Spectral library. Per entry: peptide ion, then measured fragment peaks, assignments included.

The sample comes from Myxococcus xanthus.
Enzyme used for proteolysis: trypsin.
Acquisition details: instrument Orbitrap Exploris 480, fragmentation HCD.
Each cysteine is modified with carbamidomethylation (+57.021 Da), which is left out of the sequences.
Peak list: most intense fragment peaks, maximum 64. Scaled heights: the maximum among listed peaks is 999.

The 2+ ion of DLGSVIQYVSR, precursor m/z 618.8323
255.173 = 17
258.146 = 29 = a3
262.151 = 141 = y2
268.131 = 31 = b3-H2O
286.140 = 228 = b3
310.160 = 32
311.209 = 25
328.152 = 45
329.219 = 16
337.151 = 17
339.203 = 24
341.147 = 37
345.178 = 19 = a4
355.162 = 330 = b4-H2O
357.214 = 40 = internal-LGSV
359.157 = 17
361.220 = 116 = y3
373.172 = 143 = b4
383.218 = 40 = y6^2
400.219 = 17
405.218 = 19
408.228 = 17
426.234 = 65
444.246 = 38 = a5
453.190 = 29
454.230 = 162 = b5-H2O
455.228 = 19
461.250 = 64
472.241 = 85 = b5
495.769 = 18 = y9-H2O^2
499.297 = 57
524.283 = 294 = y4
524.381 = 21
555.358 = 30
574.370 = 35
591.317 = 16
601.321 = 21
607.851 = 20
608.338 = 18
610.319 = 41 = p-NH3^2
610.796 = 18
626.401 = 28
634.332 = 36 = y5-H2O
635.312 = 55 = y5-NH3
651.342 = 23
652.342 = 618 = y5
671.355 = 36
697.437 = 41
721.415 = 42
730.394 = 19
747.414 = 19 = y6-H2O
765.426 = 999 = y6
784.431 = 35
799.439 = 57
810.523 = 41
860.463 = 22
864.494 = 426 = y7
879.455 = 28
909.594 = 17
951.526 = 224 = y8
990.536 = 75 = y9-H2O
1008.547 = 990 = y9
1008.821 = 27
1131.629 = 16
How sure: confident

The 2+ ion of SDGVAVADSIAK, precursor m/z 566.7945
254.151 = 29
255.145 = 91
256.094 = 25 = internal-ADS-H2O
260.088 = 543 = b3
268.165 = 96
272.125 = 39 = internal-DGV
272.169 = 96
274.103 = 35 = internal-ADS
295.141 = 86
296.161 = 228
313.151 = 205
314.174 = 90
328.204 = 170
331.163 = 191 = a4
331.234 = 35 = y3
341.144 = 47 = b4-H2O
357.179 = 25 = internal-AVAD
359.156 = 92 = b4
367.200 = 46
369.182 = 40
384.190 = 23
386.215 = 27
402.198 = 42 = a5
412.184 = 50 = b5-H2O
418.266 = 87 = y4
425.729 = 42
430.193 = 52 = b5
434.246 = 48
436.220 = 40
444.210 = 33
454.226 = 48
482.753 = 28
491.260 = 30
499.300 = 29
519.777 = 67
529.275 = 27
533.295 = 78 = y5
539.284 = 36
540.279 = 25
548.287 = 590
557.293 = 26
558.228 = 22
604.330 = 281 = y6
613.807 = 412
628.333 = 22
648.318 = 41
648.812 = 46
655.402 = 48
657.323 = 999
662.825 = 28
683.837 = 83
692.841 = 799
703.398 = 272 = y7
740.883 = 24
749.384 = 284
774.436 = 756 = y8
784.908 = 39
850.451 = 117
873.509 = 37 = y9
906.456 = 28
930.528 = 116 = y10
1042.466 = 28
1078.541 = 53
1113.517 = 22
How sure: confident